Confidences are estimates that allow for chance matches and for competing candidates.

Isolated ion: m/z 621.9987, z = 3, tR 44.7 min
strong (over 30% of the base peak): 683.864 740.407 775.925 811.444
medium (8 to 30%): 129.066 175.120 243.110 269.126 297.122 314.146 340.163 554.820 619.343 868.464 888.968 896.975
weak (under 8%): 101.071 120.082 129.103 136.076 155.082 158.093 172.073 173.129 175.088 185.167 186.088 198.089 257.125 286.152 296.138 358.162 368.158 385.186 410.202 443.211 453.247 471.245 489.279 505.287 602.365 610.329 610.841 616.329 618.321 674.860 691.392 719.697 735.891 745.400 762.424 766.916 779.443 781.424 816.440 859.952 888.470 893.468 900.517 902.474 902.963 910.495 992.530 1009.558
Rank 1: AGNAALEEVVMALYTRR 0.99
PTMs: none | Formula: C80H134N24O25S | Calculated mass: 1862.9673 Da | Precursor mass error: +3.8 ppm | Explained intensity: 83% | Backbone bonds with an ion: 11 of 16 | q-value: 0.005 | Protein match: 2-isopropylmalate synthase (leuA, A0A1M6E579) | Position in protein: 236-252 | Order taken from the database: M11-R16
Fragment ions: 101.071 is a2; 129.066 is b2; 136.076 is Imm-Y; 158.093 is y1-NH3; 172.073 is int GN; 175.120 is y1; 186.088 is int NA; 243.110 is b3; 257.125 is int NAA; 286.152 is a4; 296.138 is b4-H2O; 297.122 is b4-NH3; 314.146 is b4; 358.162 is int EEV; 368.158 is b5-NH3; 385.186 is b5; 471.245 is int LEEV; 505.287 is y8++; 554.820 is y9++; 616.329 is p-NH3+++; 619.343 is y10++; 674.860 is y11-H2O++; 683.864 is y11++; 691.392 is y5-NH3; 740.407 is y12++; 762.424 is y6-NH3; 766.916 is y13-H2O++; 775.925 is y13++; 811.444 is y14++; 859.952 is y15-NH3++; 868.464 is y15++; 888.470 is y16-NH3++; 888.968 is y16-NH3++ isotope; 893.468 is y7-NH3; 896.975 is y16++; 910.495 is y7; 992.530 is y8-NH3; 1009.558 is y8

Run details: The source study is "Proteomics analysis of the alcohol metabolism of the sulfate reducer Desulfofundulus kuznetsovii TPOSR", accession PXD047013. Material from Desulfofundulus sp. TPOSR was analysed. Experimental condition: strain: TPOSR (DSM 110707); genome: GCF_011393055.1; material: cells; treatment: lactate (20 mM) as electron donor; time: mid-exponential phase. The peptides result from digestion with trypsin. Peptides were fragmented with HCD and the spectra were recorded on Orbitrap Exploris 480.